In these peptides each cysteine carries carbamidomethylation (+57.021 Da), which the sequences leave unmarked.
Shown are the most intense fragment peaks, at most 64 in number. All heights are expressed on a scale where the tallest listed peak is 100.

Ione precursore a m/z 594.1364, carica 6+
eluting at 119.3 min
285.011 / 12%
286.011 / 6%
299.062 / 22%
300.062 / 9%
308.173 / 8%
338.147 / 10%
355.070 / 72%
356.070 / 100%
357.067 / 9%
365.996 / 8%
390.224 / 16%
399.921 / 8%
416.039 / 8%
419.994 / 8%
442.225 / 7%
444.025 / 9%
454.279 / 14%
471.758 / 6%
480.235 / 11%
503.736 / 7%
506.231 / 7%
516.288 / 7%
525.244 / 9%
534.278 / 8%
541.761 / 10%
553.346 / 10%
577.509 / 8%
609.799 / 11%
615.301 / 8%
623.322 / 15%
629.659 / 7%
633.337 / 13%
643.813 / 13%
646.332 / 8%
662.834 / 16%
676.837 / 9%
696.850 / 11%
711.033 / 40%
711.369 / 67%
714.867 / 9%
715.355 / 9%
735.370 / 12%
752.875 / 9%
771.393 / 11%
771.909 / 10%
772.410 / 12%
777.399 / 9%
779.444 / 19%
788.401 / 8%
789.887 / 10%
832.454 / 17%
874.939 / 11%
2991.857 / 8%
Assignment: AHESVVKSEDFSLPAYMDRRDHPLPEVAHVK [90%]
Formula: C157H243N45O48S; Theoretical neutral mass: 3558.7678 Da; Share of listed intensity explained: 32%; Protein match: Cytochrome c oxidase subunit 4 isoform 1, mitochondrial (COX4I1, P13073); Observed mass: 3558.775 Da; Order not shown by the fragments: A1-E3, S4-V6, K7-D10, S12-L13, P14-L24, P25-E26, A28-K31
Fragment assignments:
308.173 → VAH internal
338.147 → b3
390.224 → y7++
454.279 → y4
506.231 → b5-H2O
541.761 → b10++
553.346 → y5
615.301 → b11++
623.322 → b6
633.337 → PEVAHV internal
711.033 → y18+++
711.369 → y18+++ iso1
715.355 → b13++
779.444 → y7

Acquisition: The study covers Homo sapiens and Mus musculus. Proteolytic enzyme: trypsin. Measured on Q Exactive.